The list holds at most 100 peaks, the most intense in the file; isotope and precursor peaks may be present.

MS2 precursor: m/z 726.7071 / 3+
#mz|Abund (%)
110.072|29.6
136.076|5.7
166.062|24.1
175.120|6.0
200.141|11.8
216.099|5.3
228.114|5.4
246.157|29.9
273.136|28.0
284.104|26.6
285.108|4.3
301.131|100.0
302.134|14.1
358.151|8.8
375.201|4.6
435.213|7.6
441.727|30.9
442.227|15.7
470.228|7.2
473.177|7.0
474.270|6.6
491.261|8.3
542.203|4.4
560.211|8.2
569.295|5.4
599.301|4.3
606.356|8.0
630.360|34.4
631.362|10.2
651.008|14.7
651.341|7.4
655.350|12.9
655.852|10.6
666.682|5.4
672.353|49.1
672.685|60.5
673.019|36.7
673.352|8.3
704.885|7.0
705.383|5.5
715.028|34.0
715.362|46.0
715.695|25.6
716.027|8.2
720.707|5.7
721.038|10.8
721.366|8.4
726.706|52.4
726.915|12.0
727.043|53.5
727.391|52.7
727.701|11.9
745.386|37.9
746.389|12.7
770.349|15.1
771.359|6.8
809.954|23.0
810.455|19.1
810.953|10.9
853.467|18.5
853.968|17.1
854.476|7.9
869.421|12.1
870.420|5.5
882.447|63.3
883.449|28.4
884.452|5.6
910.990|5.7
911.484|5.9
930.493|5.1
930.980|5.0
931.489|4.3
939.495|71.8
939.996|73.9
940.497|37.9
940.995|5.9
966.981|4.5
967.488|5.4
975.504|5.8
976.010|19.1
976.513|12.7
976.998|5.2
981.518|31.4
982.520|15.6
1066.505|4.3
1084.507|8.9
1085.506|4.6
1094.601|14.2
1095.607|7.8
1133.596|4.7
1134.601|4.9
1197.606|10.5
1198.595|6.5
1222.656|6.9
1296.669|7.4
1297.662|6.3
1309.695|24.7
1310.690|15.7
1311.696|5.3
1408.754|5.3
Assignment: unidentified
Precursor neutral mass: 2177.099 Da

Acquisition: Sampled organism(s): Desulfofundulus sp. TPOSR. Sample conditions: strain: TPOSR (DSM 110707); genome: GCF_011393055.1; material: cells; treatment: lactate (20 mM) as electron donor; time: mid-exponential phase. The sample was digested using trypsin. Which instrument and fragmentation? Orbitrap Exploris 480 and HCD.